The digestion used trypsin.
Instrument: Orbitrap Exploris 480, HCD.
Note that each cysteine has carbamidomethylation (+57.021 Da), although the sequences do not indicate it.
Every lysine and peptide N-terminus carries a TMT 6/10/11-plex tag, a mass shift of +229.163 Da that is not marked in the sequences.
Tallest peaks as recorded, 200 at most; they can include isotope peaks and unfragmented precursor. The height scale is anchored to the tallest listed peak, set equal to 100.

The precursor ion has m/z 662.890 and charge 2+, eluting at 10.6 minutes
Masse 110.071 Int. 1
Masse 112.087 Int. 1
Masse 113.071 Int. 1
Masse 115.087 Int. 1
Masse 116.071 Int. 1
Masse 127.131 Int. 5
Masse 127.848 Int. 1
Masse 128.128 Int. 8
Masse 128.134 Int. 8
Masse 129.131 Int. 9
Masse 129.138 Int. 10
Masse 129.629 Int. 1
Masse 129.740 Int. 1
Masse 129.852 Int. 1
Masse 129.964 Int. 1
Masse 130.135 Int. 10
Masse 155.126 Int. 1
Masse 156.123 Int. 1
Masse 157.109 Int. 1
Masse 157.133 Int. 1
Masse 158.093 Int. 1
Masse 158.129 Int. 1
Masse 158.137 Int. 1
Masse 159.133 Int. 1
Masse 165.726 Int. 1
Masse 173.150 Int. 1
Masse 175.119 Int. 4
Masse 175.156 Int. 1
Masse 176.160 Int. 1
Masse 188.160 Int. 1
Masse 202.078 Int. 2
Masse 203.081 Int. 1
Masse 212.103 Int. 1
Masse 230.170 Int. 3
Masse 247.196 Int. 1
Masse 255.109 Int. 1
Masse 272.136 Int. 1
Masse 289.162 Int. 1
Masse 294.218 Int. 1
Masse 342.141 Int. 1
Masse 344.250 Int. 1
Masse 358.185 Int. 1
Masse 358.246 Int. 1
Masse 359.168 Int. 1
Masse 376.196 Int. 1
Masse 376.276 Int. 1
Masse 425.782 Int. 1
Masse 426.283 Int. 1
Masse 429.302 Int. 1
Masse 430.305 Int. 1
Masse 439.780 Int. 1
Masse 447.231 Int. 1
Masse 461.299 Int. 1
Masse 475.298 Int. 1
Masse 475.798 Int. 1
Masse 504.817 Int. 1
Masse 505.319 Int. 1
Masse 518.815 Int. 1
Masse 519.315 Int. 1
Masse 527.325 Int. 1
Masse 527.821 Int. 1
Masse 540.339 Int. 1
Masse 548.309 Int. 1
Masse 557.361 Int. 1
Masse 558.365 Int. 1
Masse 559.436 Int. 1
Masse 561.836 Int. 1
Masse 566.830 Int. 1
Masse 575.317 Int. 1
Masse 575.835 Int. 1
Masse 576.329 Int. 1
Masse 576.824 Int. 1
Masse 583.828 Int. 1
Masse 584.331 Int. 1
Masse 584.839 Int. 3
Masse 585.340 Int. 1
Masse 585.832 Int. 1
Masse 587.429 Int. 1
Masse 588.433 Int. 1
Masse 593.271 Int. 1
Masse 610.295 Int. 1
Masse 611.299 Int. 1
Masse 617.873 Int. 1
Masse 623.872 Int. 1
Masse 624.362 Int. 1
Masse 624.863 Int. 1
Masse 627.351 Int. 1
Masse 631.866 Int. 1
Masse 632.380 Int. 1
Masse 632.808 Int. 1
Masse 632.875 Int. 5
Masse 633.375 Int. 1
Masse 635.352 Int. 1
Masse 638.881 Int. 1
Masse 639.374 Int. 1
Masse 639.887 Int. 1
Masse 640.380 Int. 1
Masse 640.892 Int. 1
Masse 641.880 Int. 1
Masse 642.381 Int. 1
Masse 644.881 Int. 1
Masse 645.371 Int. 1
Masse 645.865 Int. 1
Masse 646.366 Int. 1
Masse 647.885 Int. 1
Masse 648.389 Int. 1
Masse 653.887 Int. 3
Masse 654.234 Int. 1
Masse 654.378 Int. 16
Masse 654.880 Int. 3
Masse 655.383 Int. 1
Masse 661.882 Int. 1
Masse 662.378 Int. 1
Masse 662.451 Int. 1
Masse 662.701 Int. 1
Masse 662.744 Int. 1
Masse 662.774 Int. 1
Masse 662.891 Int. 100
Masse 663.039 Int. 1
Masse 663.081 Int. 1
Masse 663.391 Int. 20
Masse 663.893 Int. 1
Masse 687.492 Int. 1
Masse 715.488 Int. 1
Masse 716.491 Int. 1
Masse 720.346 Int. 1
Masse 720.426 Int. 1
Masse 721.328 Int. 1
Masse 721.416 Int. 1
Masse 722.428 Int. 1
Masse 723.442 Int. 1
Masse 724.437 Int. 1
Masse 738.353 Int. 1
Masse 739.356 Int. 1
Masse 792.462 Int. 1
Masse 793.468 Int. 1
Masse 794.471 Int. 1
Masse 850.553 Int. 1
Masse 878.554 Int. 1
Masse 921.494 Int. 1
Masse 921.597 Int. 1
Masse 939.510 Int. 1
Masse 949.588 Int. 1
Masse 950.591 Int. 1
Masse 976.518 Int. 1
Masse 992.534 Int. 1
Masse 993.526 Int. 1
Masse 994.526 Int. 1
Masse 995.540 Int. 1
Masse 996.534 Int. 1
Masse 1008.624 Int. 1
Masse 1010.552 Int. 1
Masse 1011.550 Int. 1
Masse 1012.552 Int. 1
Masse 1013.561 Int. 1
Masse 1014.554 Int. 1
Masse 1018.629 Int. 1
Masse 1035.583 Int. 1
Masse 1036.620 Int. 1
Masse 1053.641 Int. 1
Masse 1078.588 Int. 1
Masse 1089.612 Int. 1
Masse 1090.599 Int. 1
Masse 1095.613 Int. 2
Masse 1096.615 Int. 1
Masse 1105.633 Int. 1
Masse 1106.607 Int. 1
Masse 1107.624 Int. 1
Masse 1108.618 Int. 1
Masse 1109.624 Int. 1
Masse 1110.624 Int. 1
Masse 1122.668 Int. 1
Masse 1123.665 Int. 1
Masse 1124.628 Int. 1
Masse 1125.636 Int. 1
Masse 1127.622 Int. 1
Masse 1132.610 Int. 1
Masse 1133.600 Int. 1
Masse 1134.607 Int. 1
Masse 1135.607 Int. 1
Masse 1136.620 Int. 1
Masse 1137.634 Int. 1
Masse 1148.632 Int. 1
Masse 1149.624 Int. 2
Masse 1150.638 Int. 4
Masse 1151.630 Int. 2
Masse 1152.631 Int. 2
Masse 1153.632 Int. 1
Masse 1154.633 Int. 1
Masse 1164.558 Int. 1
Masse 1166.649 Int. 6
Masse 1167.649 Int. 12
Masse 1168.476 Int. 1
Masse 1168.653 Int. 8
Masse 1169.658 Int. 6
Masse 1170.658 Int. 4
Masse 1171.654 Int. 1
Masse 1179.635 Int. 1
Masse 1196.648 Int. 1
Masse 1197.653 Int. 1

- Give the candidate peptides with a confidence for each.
  KQYASNR
P(correct): 99%
Next best: none

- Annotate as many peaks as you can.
  112.087 -> immonium R-17, 127.131 -> tag reporter, 128.128 -> tag reporter, 128.134 -> tag reporter, 129.131 -> tag reporter, 129.138 -> tag reporter, 130.135 -> tag reporter, 157.109 -> y1-18, 158.093 -> y1-17, 175.119 -> y1, 230.170 -> intact tag, 272.136 -> y2-17, 289.162 -> y2, 358.185 -> y3-18, 359.168 -> y3-17, 376.196 -> y3, 447.231 -> y4, 475.298 -> b4^2+, 475.798 -> b4^2+ iso1, 518.815 -> b5^2+, 519.315 -> b5^2+ iso1, 559.436 -> a1, 566.830 -> b6-18^2+, 575.835 -> b6^2+, 587.429 -> b1, 588.433 -> b1 iso1, 593.271 -> y5-17, 610.295 -> y5, 611.299 -> y5 iso1, 653.887 -> precursor-18^2+, 654.378 -> precursor-17^2+, 654.880 -> precursor-17^2+ iso1, 655.383 -> precursor-17^2+ iso2, 662.891 -> precursor^2+, 663.391 -> precursor^2+ iso1, 663.893 -> precursor^2+ iso2, 687.492 -> a2, 715.488 -> b2, 716.491 -> b2 iso1, 720.346 -> y6-18, 721.328 -> y6-17, 738.353 -> y6, 739.356 -> y6 iso1, 850.553 -> a3, 878.554 -> b3, 921.597 -> a4, 949.588 -> b4, 950.591 -> b4 iso1, 1008.624 -> a5, 1036.620 -> b5

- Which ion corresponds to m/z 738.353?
  The m/z 738.353 peak is y6, meaning the last 6 residues (QYASNR), charge 1+.